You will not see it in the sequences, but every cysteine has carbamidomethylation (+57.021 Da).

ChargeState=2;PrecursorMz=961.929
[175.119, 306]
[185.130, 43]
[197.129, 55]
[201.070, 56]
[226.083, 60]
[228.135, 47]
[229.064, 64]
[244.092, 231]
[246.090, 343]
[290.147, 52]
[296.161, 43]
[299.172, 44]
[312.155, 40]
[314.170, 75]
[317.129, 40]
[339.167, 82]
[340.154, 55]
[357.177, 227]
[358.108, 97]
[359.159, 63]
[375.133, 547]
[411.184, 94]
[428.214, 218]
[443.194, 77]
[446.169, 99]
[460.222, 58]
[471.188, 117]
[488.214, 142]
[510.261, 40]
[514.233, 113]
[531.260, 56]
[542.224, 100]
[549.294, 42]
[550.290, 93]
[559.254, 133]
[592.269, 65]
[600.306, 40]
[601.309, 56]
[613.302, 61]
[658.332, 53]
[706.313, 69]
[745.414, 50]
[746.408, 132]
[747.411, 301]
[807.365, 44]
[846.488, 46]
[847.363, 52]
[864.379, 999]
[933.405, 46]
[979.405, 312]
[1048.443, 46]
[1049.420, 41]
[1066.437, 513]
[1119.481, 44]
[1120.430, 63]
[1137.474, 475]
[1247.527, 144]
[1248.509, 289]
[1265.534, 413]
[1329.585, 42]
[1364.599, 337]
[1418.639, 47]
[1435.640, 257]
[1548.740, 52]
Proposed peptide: MNELAVQASNGTNSDTDR, probability 0.99
Chemical formula: C74H123N25O33S
Explained intensity: 65%
Backbone bonds with an ion: 10 of 17
Precursor neutral mass: 1921.843 Da
Peak annotations: 175.119: y1, 185.130: internal LA, 226.083: internal NE-H2O, 228.135: internal VQ, 229.064: b2-NH3, 244.092: internal NE, 246.090: b2, 290.147: y2, 296.161: internal ELA-H2O, 299.172: internal AVQ, 314.170: internal ELA, 339.167: internal NEL-H2O, 357.177: internal NEL, 358.108: b3-NH3, 375.133: b3, 428.214: internal NELA, 460.222: a4, 471.188: b4-NH3, 488.214: b4, 531.260: a5, 542.224: b5-NH3, 559.254: b5, 979.405: y9, 1049.420: y10-NH3, 1066.437: y10, 1137.474: y11, 1247.527: y12-H2O, 1248.509: y12-NH3, 1265.534: y12, 1364.599: y13, 1435.640: y14

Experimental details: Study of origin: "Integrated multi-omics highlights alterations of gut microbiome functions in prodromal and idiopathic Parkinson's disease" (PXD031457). The proteins underwent trypsin digestion. Instrument used: Q Exactive HF.